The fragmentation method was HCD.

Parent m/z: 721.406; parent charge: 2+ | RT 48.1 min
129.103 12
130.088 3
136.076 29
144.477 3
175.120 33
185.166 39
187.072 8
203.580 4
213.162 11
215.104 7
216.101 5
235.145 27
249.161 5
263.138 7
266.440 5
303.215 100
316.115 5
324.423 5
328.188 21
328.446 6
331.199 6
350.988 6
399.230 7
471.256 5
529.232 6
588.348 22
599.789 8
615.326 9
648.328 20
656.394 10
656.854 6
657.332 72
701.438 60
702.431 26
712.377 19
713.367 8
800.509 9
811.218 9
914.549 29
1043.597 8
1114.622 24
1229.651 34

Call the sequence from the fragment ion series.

The 2+ precursor at m/z 721.406 corresponds to a neutral mass of 1440.797 Da.

The y ions, taken from the C-terminus, build up from water plus a proton (19.018):
y1 175.120: +156.102 = R
y2 303.215: +128.095 = K
y? 588.348: +285.133 = perhaps E + R, or V + W (order unknown)
y? 701.438: +113.090 = L/I
y? 800.509: +99.071 = V
y? 914.549: +114.040 = N
y? 1043.597: +129.048 = E
y? 1114.622: +71.025 = A
y? 1229.651: +115.029 = D
Whole peptide (MH+) minus the last y ion: 212.15 = perhaps L/I + V (order unknown)

We read the b series from the N-terminus, starting from a proton (1.007):
b2 213.162: +212.155 = perhaps L/I + V (order unknown)
b3 328.188: +115.026 = D
b4 399.230: +71.042 = A

So far the sequence reads <gap 212.155>DAENVL<gap 285.133>KR, with masses in place of the unread parts. Mass does not tell L from I, so L stands for either.

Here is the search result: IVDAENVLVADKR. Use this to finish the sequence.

The gap of 212.155 is IV, calculated 212.152.
The gap of 285.133 is VAD, calculated 285.132.
Peptide mass: 1440.794 Da (calculated).

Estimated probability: 0.99
Labelled peaks:
y2	303.215
y6	701.438
a2	185.166
y11	1229.651
y1	175.120
y8	914.549
y10	1114.622
y5	588.348
b3	328.188
b2	213.162
y7	800.509
y11++	615.326
int. DA	187.072
y9	1043.597
b4	399.230
int. VD	215.104
int. DAE	316.115